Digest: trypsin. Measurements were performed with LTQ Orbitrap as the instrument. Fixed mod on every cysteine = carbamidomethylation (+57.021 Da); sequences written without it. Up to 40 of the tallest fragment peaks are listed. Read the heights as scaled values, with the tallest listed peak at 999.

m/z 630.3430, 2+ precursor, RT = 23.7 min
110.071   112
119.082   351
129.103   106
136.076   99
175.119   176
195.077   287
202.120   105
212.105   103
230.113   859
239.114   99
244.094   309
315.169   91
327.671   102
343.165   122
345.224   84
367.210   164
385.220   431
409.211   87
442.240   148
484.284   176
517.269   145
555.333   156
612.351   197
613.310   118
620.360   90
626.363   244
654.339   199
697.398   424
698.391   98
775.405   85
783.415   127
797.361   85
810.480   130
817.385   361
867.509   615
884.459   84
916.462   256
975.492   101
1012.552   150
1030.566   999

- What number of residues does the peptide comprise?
  The peptide is 12 residues long.

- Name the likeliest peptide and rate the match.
  TQYGLAAAVHTK (99%)

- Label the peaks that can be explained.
  y3: 385.22
y4: 484.28
y5: 555.33
y6: 626.36
y7: 697.40
y8: 810.48
y9: 867.51
y10: 1030.57
b2: 230.11
y1-H2O: 129.10
y3-H2O: 367.21
y10-H2O: 1012.55
b2-H2O: 212.11
a2: 202.12
int. HT: 239.11
imm(H): 110.07
imm(Y): 136.08